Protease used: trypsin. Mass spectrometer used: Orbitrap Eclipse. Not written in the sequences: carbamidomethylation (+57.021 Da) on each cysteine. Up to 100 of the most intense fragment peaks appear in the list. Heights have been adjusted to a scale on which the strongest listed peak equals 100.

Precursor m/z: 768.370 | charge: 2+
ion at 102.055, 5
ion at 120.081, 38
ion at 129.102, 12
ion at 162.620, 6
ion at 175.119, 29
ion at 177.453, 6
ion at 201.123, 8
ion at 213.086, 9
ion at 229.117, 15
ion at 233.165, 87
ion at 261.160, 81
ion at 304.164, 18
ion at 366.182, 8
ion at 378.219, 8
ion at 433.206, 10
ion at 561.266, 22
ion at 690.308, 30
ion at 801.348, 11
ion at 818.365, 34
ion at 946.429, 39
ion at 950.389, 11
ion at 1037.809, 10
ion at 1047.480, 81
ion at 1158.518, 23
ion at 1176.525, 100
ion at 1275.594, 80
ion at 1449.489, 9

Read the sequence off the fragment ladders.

The 2+ precursor at m/z 768.370 corresponds to a neutral mass of 1534.725 Da.

y ions read from the C-terminal end; the starting point is water plus a proton (19.018):
y1 175.119: +156.101 = R
y2 304.164: +129.045 = E
y3 433.206: +129.042 = E
y4 561.266: +128.060 = Q
y5 690.308: +129.042 = E
y6 818.365: +128.057 = Q
y7 946.429: +128.064 = Q
y8 1047.480: +101.051 = T
y9 1176.525: +129.045 = E
y10 1275.594: +99.069 = V
From the last y ion up to MH+: 260.14 = maybe F + L/I, or L/I + M(+15.99); order not shown

From these steps alone: [260.14]VETQQEQEER.

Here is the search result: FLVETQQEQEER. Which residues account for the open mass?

Gap 260.14 -> FL (260.152)
Whole peptide: calculated 1534.726 Da, measured 1534.725.

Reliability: secure
Peak labels:
ion	m/z
y1 +R	175.119
y2 +E	304.164
y3 +E	433.206
y4 +Q	561.266
y5 +E	690.308
y6 +Q	818.365
y7 +Q	946.429
y8 +T	1047.480
y9 +E	1176.525
y10 +V	1275.594
b2 +FL	261.160
y6-NH3	801.348
y9-H2O	1158.518
a2	233.165
internal VE-CO	201.123
internal VE	229.117
imm E	102.055
imm F	120.081